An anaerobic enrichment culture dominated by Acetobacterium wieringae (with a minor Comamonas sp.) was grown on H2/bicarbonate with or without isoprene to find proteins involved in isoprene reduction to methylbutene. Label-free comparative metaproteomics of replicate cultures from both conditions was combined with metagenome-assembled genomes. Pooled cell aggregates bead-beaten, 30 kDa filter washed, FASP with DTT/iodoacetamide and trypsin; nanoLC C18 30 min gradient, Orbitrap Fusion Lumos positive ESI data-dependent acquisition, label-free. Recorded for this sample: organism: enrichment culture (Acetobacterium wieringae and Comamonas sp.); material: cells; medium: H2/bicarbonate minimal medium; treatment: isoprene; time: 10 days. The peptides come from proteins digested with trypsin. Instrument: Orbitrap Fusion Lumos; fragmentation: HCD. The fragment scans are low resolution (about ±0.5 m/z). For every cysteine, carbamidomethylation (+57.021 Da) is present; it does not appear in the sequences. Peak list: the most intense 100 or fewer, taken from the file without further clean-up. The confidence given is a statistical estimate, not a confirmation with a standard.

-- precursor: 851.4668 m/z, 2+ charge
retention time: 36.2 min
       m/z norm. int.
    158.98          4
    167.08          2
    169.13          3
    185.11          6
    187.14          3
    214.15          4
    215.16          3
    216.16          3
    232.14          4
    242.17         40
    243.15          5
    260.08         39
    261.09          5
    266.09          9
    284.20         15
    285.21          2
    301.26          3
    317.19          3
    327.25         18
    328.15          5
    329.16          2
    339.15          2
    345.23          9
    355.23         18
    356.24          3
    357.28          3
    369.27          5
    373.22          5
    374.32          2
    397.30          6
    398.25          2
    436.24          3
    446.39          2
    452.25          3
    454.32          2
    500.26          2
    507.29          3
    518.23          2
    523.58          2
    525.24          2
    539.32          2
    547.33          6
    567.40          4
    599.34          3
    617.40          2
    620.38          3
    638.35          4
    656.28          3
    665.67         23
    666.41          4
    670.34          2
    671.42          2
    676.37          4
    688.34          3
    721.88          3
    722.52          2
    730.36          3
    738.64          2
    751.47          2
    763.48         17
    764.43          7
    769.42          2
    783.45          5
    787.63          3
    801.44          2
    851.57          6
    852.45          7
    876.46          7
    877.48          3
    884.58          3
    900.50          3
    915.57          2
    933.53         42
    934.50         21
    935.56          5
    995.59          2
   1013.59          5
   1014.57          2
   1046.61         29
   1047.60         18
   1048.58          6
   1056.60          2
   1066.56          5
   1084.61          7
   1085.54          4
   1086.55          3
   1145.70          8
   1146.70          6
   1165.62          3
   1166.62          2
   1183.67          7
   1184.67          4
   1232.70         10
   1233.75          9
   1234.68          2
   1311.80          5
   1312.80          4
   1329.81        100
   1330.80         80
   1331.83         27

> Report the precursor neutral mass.
Taking the proton mass 1.00728 off the m/z and then multiplying by 2 gives 1700.919 Da.

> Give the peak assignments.
317.19 -> y3, 446.39 -> y4, 547.33 -> y5, 676.37 -> y6, 763.48 -> y7, 876.46 -> y8, 933.53 -> y9, 1046.61 -> y10, 1145.70 -> y11, 1232.70 -> y12, 1329.81 -> y13, 665.67 -> y13++, 260.08 -> b3, 373.22 -> b4, 769.42 -> b8, 915.57 -> y9-H2O, 1311.80 -> y13-H2O, 242.17 -> b3-H2O, 355.23 -> b4-H2O, 452.25 -> b5-H2O, 539.32 -> b6-H2O, 638.35 -> b7-H2O, 751.47 -> b8-H2O, 232.14 -> a3, 345.23 -> a4, 374.32 -> b4 isotope, 764.43 -> y7 isotope, 877.48 -> y8 isotope, 934.50 -> y9 isotope, 1047.60 -> y10 isotope, 1146.70 -> y11 isotope, 1233.75 -> y12 isotope, 1330.80 -> y13 isotope

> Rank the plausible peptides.
1. TGTIPSVIGLSETEAVK [99%]

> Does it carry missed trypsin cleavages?
No site was missed.

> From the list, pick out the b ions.
b3, b4 and b8.